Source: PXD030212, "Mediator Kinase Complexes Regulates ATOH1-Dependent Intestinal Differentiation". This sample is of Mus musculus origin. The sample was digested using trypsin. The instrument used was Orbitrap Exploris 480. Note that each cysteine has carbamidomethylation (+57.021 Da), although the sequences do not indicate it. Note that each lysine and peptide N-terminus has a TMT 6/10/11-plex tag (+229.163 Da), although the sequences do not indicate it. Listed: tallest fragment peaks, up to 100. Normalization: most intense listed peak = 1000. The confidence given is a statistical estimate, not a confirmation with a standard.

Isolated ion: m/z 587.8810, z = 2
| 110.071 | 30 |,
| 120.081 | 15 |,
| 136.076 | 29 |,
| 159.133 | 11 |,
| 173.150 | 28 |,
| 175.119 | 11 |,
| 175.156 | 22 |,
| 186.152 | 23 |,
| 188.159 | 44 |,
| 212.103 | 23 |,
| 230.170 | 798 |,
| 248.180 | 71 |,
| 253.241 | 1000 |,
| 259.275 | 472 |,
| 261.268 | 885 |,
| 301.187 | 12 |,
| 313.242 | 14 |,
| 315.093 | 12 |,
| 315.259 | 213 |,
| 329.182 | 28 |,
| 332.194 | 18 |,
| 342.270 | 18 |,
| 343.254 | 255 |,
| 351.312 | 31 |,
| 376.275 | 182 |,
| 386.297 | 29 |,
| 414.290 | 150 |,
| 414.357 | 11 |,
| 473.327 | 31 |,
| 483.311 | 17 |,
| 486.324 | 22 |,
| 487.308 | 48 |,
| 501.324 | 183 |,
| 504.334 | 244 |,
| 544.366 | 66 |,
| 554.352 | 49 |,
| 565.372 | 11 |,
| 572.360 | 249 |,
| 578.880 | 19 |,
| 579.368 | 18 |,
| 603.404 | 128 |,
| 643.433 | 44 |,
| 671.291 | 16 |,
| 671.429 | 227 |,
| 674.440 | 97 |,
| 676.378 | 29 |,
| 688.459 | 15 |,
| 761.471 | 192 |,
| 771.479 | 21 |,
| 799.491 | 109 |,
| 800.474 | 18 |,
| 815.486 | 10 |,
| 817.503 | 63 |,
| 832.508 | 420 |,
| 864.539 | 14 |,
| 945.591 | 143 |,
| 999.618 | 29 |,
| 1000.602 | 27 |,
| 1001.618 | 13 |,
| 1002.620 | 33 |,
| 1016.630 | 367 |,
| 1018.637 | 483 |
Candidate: IASAVQK
Match confidence: high, 99%
Modified residues: only the fixed ones; Calculated mass: 1173.7487 Da; Precursor error: -1.1 ppm; Matched intensity: 49%; Bond coverage: 6 of 6; Source protein: Laminin subunit gamma-1 (Lamc1, P02468); Residues: 1430-1436; Neutral mass: 1173.747 Da; Residues the ladder does not order: none
Assigned peaks:
230.170 whole tag
832.508 y6
343.254 b1
572.360 b4
504.334 y2
671.429 b5
315.259 a1
761.471 y5
501.324 b3
376.275 y1
414.290 b2
603.404 y3
799.491 b6
674.440 y4
544.366 a4
554.352 b4-H2O
487.308 y2-NH3
643.433 a5
473.327 a3
386.297 a2
329.182 int ASAV
486.324 y2-H2O
578.880 prec-H2O 2+
579.368 prec-NH3 2+
483.311 b3-H2O
815.486 y6-NH3